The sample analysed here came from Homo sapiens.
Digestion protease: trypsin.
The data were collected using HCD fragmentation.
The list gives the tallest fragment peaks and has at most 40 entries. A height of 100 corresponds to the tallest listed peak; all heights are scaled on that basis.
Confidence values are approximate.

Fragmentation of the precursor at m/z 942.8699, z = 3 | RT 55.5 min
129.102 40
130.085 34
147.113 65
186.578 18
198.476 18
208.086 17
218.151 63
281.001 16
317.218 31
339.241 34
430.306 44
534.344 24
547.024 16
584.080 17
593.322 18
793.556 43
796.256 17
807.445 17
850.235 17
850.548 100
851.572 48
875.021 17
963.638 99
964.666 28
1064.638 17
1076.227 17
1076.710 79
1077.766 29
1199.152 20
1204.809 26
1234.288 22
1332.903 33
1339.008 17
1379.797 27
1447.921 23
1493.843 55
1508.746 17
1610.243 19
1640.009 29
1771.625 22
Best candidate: KPIPRISQAEEEDQQLLGHLLLVAK with an M+1 precursor
Reliability: highly likely, 85%
Formula: C126H213N35O38; Calculated monoisotopic mass: 2824.5811 Da; Backbone bonds with an ion: 8 of 24; From protein: Adenosine 5'-monophosphoramidase HINT2 (HINT2, Q9BX68); Residues: 95-119; Species: Homo sapiens; Neutral mass: 2825.588 Da (M+1 peak)
Labelled peaks:
y1	147.113
y2	218.151
y3	317.218
y4	430.306
y8	850.548
y9	963.638
y10	1076.710
b3	339.241
y1-H2O	129.102
y1-NH3	130.085